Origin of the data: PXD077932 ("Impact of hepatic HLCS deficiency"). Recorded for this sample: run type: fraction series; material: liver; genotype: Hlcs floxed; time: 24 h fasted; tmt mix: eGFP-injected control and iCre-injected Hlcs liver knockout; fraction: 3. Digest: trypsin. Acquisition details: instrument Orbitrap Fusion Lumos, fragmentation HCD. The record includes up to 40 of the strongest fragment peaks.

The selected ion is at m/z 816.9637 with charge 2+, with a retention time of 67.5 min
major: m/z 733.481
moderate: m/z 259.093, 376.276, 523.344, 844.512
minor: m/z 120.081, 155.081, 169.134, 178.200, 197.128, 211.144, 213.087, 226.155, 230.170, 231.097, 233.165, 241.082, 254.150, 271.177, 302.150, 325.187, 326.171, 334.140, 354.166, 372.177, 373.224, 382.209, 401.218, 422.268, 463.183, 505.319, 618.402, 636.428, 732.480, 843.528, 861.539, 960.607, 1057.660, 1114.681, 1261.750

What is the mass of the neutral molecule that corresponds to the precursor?
Result 1631.913 Da; calc: (m/z − 1.00728) × 2.

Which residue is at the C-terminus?
Lysine, written K.

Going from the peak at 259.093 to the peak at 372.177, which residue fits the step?
The match is leucine or isoleucine (L/I): gap 113.084, residue mass 113.084.

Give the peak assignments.
376.276: y1 +K(+229.16)
523.344: y2 +F
636.428: y3 +L
733.481: y4 +P
861.539: y5 +Q
960.607: y6 +V
1057.660: y7 +P
1114.681: y8 +G
1261.750: y9 +F
259.093: b2 +EE
372.177: b3 +I
844.512: y5-NH3
241.082: b2-H2O
354.166: b3-H2O
231.097: a2
155.081: int(GP)
169.134: int(PV-CO)
197.128: int(PV)
211.144: int(PL)
254.150: int(GPV)
302.150: int(FGP)
325.187: int(PVQ)
382.209: int(GPVQ)
401.218: int(FGPV)
120.081: immonium F
230.170: whole tag

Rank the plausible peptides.
  EEIFGPVQPLFK(+229.16) (firm, 99%)

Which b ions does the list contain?
b2 and b3.

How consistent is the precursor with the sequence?
The expected m/z is 816.9636, making the error +0.2 ppm.

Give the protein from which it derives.
Aldehyde dehydrogenase X, mitochondrial (Aldh1b1, Q9CZS1), residues 417 to 428.

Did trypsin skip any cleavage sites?
No site was missed.